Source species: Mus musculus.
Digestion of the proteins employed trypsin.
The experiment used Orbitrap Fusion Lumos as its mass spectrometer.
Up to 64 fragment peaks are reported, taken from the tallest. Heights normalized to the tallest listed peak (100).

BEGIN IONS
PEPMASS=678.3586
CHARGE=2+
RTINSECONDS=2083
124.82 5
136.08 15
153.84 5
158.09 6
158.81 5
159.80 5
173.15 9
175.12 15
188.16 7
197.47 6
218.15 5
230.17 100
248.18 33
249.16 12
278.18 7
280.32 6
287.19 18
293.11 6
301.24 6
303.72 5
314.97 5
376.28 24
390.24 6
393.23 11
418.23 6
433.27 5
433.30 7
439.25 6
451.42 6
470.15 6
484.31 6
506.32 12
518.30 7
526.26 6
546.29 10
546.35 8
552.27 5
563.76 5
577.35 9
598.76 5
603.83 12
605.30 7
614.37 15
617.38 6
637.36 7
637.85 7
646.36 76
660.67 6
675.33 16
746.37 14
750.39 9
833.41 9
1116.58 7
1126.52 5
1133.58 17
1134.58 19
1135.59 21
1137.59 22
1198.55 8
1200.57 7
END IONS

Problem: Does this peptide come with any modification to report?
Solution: Yes, it carries a TMT 6/10/11-plex tag on the N-terminus, oxidation on M7 and a TMT 6/10/11-plex tag on K8.

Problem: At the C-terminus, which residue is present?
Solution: K = lysine.

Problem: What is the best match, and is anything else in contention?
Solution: (tmt)-GMQEASM(ox)K(tmt) (confidence 99%)

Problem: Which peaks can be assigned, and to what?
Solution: whole tag = 230.17, b1 = 287.19, y1 = 376.28, a2 = 390.24, b2 = 418.23, a3 = 518.30, y7-H2O 2+ = 526.26, b3 = 546.29, y3-CH4SO = 546.35, y4-CH4SO = 617.38, precursor-CH4SO 2+ = 646.36, b4 = 675.33, b5 = 746.37, b6 = 833.41

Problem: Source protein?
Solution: Amphiphysin (Amph, Q7TQF7), residues 69 to 76 (not unique: other genes encoding it, 1).

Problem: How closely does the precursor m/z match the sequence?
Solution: Theory gives m/z 678.3568; the error is then +2.6 ppm.